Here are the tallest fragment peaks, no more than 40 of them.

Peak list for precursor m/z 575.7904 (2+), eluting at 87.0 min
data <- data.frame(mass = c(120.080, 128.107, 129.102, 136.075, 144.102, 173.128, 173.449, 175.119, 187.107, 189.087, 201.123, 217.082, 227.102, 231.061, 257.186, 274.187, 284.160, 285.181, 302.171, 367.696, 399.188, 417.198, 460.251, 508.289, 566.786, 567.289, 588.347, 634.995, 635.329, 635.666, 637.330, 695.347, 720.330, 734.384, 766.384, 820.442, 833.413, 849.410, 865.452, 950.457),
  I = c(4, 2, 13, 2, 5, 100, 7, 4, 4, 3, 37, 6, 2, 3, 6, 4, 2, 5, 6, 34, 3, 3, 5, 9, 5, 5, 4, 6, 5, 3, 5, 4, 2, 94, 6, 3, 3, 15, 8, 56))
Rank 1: SITDPESFVR (confidence 99%)
Share of listed intensity explained: 81%; Bonds covered: 7 of 9; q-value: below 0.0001
Assigned peaks:
- F immonium, 120.080
- a2, 173.128
- y1, 175.119
- int(TD-CO), 189.087
- b2, 201.123
- int(TD), 217.082
- int(PE), 227.102
- y2, 274.187
- b3-H2O, 284.160
- b3, 302.171
- y6^2+, 367.696
- b4-H2O, 399.188
- b4, 417.198
- y4, 508.289
- precursor-H2O^2+, 566.786
- precursor-H2O^2+ iso1, 567.289
- y5, 637.330
- y6, 734.384
- y7, 849.410
- y8, 950.457

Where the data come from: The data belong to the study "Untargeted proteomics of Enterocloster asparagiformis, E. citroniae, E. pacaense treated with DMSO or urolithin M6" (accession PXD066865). Digestion was done with trypsin. Run on Orbitrap Fusion.